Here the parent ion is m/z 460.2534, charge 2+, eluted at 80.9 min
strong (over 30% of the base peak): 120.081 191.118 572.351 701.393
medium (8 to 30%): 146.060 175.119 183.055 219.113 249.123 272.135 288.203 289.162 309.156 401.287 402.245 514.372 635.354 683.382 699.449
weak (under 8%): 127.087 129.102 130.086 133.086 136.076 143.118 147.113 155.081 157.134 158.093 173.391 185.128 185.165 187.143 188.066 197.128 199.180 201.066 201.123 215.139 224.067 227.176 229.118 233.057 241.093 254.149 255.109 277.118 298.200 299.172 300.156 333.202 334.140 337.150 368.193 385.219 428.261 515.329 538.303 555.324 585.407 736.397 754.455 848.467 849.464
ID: AFEGNIIR (toss-up); AFEGNILR (toss-up)
These differ only by I and L, which have the same mass.
Observed mass: 918.492 Da
Identified fragments under the best match: 120.081 imm F; 158.093 y1-17; 175.119 y1; 191.118 a2; 199.180 internal II-28; 219.113 b2; 227.176 internal II; 249.123 internal FE-28; 277.118 internal FE; 288.203 y2; 334.140 internal FEG; 401.287 y3; 515.329 y4; 555.324 y5-17; 572.351 y5; 683.382 y6-18; 701.393 y6; 848.467 y7; 849.464 y7 isotope

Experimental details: Label-free metaproteomics of stool microbes from healthy volunteers and ulcerative colitis patients, run in parallel with 16S rRNA sequencing, to find proteins differing between the groups. A subset of samples was also enriched with a biotinylated fluorophosphonate probe to profile active serine hydrolases. Recorded for this sample: organism: human gut microbiota; material: fecal microbes (stool). The proteins were cleaved with trypsin. The instrument in this experiment was Orbitrap Fusion; ions were fragmented by HCD.